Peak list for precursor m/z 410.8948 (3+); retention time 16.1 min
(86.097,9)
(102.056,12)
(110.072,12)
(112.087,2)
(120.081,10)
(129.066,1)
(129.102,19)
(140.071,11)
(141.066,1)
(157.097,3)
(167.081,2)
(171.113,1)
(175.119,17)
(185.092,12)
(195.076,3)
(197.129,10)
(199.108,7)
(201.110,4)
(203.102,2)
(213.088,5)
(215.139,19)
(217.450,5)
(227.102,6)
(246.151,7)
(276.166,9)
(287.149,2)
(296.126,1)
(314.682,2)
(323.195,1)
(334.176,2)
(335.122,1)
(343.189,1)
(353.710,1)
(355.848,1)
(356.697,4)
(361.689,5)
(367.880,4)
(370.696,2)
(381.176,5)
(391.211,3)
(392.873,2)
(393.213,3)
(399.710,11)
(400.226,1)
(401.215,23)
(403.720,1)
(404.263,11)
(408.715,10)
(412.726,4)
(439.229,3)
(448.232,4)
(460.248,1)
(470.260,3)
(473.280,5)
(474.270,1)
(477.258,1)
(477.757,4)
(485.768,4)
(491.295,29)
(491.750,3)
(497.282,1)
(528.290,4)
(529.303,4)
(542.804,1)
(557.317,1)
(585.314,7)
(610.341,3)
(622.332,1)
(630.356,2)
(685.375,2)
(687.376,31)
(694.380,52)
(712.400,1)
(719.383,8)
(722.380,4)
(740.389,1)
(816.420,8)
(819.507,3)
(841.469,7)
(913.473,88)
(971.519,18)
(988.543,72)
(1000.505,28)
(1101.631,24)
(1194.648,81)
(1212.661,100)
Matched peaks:
m/z 175.119: y1
m/z 276.166: y2
m/z 404.263: y3
m/z 491.295: y4
m/z 246.151: y4++
m/z 314.682: y5++
m/z 685.375: y6
m/z 343.189: y6++
m/z 841.469: y7
m/z 988.543: y8
m/z 1101.631: y9
m/z 367.880: y9+++
m/z 740.389: b6
m/z 370.696: b6++
m/z 473.280: y4-H2O
m/z 474.270: y4-NH3
m/z 610.341: y5-H2O
m/z 412.726: y7-NH3++
m/z 971.519: y8-NH3
m/z 485.768: y8-H2O++
m/z 542.804: y9-NH3++
m/z 528.290: b4-H2O
m/z 585.314: b5-H2O
m/z 722.380: b6-H2O
m/z 361.689: b6-H2O++
m/z 102.056: a1
m/z 215.139: a2
m/z 86.097: immonium L/I
m/z 110.072: immonium H
m/z 112.087: immonium R-NH3
m/z 120.081: immonium F
Top candidate: ELFRGHSKTR (confidence 99%)
Precursor mass error: -0.3 ppm
Intensity explained: 34%
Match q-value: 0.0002
Taxon: Homo sapiens
Residues the ladder does not order: none
Probable co-eluting peptide: ETSPEGTKPER/3 at m/z 410.87, with y3 401.215, y5 630.356, y6 687.376, y7 816.420, y8 913.473, y9 1000.505

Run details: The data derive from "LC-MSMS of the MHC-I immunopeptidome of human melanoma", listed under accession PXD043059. The sample was taken from Homo sapiens. Sample conditions: extract: MHC class I immunoprecipitated peptides. The peptides were measured without protease digestion. Mass spectrometer: orbitrap.